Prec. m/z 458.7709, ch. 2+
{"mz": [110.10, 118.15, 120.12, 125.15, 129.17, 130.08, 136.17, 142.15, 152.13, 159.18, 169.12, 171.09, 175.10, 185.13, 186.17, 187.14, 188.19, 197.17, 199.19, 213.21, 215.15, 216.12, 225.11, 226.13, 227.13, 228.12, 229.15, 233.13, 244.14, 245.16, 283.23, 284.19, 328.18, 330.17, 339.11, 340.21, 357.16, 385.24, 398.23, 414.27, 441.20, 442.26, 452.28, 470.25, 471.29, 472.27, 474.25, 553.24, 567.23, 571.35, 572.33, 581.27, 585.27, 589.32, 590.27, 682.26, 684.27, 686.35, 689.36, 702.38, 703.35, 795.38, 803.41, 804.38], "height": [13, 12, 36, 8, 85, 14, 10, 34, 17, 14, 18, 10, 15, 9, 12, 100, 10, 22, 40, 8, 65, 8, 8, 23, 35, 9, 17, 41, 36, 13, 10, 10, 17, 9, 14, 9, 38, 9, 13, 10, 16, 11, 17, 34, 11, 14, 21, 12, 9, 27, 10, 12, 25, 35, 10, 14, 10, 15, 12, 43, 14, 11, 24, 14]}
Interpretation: LTLDKLDV - very high, 99%
Mods: none
Precursor mass error: -0.5 ppm
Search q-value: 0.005
Neutral mass: 915.527 Da
Matched peaks:
187.14 a2
215.15 b2
702.38 y6
233.13 y2
589.32 y5
571.35 b5
803.41 y7
197.17 b2-H2O
474.25 y4
328.18 b3
703.35 y6 iso1
804.38 y7 iso1
118.15 y1
590.27 y5 iso1

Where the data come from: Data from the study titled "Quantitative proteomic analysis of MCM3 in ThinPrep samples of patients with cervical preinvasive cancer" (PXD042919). Sample organism: Homo sapiens. Sample conditions: material: cervical cytology cells (ThinPrep liquid-based sample); method: Orbitrap Fusion Lumos, DDA. The protein sample was treated with trypsin for digestion. Low-resolution MS/MS; allow 0.5 m/z on fragment masses.